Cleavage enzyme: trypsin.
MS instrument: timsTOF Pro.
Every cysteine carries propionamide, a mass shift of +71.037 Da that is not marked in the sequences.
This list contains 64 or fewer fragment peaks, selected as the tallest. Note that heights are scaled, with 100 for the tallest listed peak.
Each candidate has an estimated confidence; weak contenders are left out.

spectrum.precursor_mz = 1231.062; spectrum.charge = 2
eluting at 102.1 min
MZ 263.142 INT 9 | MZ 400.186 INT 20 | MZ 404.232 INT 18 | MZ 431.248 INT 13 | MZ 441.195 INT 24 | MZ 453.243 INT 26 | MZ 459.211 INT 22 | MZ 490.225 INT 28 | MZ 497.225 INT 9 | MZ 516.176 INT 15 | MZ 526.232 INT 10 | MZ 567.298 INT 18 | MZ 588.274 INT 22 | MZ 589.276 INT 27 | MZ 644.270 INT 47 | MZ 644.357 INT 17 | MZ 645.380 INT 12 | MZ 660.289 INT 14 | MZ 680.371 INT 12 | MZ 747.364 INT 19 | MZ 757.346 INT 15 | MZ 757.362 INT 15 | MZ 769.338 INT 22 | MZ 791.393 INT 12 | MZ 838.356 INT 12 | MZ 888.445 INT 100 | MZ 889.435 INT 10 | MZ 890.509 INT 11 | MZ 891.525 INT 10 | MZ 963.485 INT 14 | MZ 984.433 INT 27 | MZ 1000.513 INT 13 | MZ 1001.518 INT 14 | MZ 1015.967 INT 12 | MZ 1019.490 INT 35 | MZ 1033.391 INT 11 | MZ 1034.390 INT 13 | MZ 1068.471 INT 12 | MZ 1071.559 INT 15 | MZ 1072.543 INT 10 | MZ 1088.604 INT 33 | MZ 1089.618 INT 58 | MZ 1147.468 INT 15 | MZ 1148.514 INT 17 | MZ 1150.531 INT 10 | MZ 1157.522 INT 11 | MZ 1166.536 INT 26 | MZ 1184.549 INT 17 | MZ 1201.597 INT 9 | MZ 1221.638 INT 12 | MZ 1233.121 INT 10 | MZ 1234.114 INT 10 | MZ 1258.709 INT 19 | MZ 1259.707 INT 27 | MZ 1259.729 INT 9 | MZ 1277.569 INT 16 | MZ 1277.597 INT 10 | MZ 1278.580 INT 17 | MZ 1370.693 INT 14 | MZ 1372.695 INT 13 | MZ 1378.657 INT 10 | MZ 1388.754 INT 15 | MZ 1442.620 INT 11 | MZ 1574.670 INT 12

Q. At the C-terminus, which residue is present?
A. That is leucine or isoleucine (L/I).

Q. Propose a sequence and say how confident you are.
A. DIETFYNTTVEEMPM[Oxidation]NVADLI
ID confidence: confident
Alternatives: none close

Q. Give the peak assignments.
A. 431.248 (y4), 441.195 (b4-H2O), 459.211 (b4), 588.274 (b5-H2O), 644.270 (internal PM[Oxidation]NVAD), 644.357 (y6), 769.338 (b6), 791.393 (y7), 888.445 (y8), 984.433 (b8), 1019.490 (y9), 1068.471 (b9-NH3), 1148.514 (y10), 1166.536 (b10-H2O), 1184.549 (b10), 1277.569 (y11), 1278.580 (y11 13C), 1442.620 (b12)
Probable co-eluting peptide: GNVLSLECIAEGLPTPIIYWAK/2 at m/z 1229.66, with 680.371 (y5), 890.509 (y7), 1000.513 (b9), 1088.604 (y9), 1258.709 (y11), 1370.693 (b13)